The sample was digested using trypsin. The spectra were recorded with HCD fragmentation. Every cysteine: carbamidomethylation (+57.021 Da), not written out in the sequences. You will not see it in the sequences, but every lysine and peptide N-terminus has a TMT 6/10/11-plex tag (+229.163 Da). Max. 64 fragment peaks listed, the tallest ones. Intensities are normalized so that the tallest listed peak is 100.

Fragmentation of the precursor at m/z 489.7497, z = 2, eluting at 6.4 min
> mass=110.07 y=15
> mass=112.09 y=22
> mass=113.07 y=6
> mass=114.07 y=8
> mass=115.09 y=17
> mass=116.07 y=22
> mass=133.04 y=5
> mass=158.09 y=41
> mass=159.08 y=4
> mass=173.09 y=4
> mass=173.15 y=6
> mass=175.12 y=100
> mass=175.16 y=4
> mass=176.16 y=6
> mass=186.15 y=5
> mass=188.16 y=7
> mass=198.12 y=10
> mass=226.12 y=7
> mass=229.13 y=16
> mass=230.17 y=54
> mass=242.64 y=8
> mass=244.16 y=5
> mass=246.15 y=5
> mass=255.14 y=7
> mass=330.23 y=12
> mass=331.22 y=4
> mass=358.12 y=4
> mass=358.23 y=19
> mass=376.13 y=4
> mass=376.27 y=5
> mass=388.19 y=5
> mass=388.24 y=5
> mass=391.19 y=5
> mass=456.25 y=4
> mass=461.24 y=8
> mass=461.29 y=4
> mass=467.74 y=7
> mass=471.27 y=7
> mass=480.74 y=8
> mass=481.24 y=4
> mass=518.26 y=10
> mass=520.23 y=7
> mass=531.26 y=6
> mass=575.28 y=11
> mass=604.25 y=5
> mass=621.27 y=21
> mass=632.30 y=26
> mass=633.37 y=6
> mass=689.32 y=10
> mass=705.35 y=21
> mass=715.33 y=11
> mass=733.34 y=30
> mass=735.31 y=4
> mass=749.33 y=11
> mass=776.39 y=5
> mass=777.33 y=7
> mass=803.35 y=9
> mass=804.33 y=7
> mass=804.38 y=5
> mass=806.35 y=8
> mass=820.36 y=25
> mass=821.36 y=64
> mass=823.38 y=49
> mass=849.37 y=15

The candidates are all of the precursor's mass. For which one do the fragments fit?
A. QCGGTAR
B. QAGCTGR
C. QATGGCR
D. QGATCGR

Candidate A: QCGGTAR. A count of matched b and y ions gives 10 for A, 4 for B, 4 for C and 4 for D.

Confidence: confident, 99%
Marked peaks:
175.12: y1
246.15: y2
461.24: y5
621.27: y6
358.23: b1
518.26: b2
575.28: b3
632.30: b4
733.34: b5
804.38: b6
158.09: y1-NH3
229.13: y2-NH3
604.25: y6-NH3
715.33: b5-H2O
330.23: a1
705.35: a5
776.39: a6
480.74: precursor-H2O++
481.24: precursor-NH3++
376.13: internal-CGGT
112.09: Imm-R-NH3
133.04: Imm-C(cam)
230.17: whole tag